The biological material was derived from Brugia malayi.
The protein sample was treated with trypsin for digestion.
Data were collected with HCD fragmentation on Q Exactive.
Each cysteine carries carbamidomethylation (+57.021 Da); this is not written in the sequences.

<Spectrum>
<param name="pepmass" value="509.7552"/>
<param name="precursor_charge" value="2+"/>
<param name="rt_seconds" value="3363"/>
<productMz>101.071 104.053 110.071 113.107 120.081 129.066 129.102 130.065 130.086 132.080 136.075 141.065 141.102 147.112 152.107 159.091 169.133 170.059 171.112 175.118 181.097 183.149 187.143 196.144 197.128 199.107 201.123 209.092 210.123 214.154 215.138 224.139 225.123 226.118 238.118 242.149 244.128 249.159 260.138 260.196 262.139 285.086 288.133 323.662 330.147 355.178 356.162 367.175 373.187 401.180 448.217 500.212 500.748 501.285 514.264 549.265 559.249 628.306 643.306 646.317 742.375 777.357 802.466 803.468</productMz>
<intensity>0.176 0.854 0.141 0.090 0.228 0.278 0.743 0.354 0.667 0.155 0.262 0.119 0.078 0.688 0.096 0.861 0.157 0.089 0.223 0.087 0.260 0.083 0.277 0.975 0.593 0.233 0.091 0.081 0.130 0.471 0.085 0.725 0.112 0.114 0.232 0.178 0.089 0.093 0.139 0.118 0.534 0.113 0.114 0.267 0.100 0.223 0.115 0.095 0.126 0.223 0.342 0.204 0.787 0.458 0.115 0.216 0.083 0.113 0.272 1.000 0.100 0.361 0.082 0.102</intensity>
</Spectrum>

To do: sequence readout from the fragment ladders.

The precursor m/z of 509.7552 at charge 2+ translates to a neutral mass of 1017.496 Da.

The y-ion series, read from the C-terminus, with a start of 19.018 (water plus a proton):
y1 147.112: +128.094 = K
y2 262.139: +115.027 = D
y3 448.217: +186.078 = W
y4 549.265: +101.048 = T
y5 646.317: +97.052 = P
y6 777.357: +131.040 = M
Gap from the last y ion to MH+: 241.15 = a gap that fits L/I + Q (order open)

b-ion ladder, read starting at the N-terminus, from a single proton (1.007):
b2 242.149: +241.142 = a gap that fits L/I + Q (order open)
b3 373.187: +131.038 = M

The steps fix (241.142 Da)MPTWDK, where a mass stands for residues that they leave open.

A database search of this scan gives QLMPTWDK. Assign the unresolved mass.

241.142 Da is QL, whose residues add up to 241.143.
The whole peptide comes to 1017.495 Da, against 1017.496 measured.

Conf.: 99%
What each peak is: 101.071 a(1), 104.053 imm(M), 129.102 y(1)-H2O, 130.086 y(1)-NH3, 147.112 y(1), 159.091 imm(W), 171.112 int PT-CO, 181.097 int PT-H2O, 199.107 int PT, 214.154 a(2), 224.139 b(2)-H2O, 225.123 b(2)-NH3, 242.149 b(2), 244.128 y(2)-H2O, 260.138 int TW-CO, 262.139 y(2), 288.133 int TW, 323.662 y(5)²⁺, 330.147 int MPT, 355.178 b(3)-H2O, 356.162 b(3)-NH3, 373.187 b(3), 448.217 y(3), 500.212 int PTWD, 500.748 prec-H2O²⁺, 549.265 y(4), 628.306 y(5)-H2O, 646.317 y(5), 777.357 y(6)